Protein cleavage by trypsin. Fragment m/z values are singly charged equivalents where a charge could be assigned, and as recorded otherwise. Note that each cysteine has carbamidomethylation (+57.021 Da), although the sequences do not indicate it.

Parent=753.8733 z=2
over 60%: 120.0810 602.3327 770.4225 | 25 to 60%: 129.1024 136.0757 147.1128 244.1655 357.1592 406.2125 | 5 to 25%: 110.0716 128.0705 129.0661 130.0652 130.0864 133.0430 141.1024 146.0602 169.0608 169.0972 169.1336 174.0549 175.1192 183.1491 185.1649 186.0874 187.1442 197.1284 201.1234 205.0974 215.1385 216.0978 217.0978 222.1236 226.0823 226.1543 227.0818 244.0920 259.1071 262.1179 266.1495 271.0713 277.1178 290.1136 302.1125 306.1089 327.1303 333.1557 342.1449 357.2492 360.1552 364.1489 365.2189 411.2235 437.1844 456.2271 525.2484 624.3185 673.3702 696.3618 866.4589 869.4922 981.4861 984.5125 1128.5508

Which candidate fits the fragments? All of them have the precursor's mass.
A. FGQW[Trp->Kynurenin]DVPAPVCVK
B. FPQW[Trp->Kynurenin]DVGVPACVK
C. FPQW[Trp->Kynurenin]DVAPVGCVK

Result: A, FGQW[Trp->Kynurenin]DVPAPVCVK. Matching the b and y ions to the spectrum gives 9 for A, 3 for B and 2 for C.

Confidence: good
Annotated peaks: y1 = 147.1128, y3 = 406.2125, y5 = 602.3327, y6 = 673.3702, y7 = 770.4225, y8 = 869.4922, y9 = 984.5125, b2 = 205.0974, b3 = 333.1557, y1-18 = 129.1024, y1-17 = 130.0864, PAP internal = 266.1495, PVC internal = 357.1592, VPAP internal = 365.2189, PVCV internal = 456.2271, PAPVC internal = 525.2484, PAPVCV internal = 624.3185, F immonium = 120.0810, C(cam) immonium = 133.0430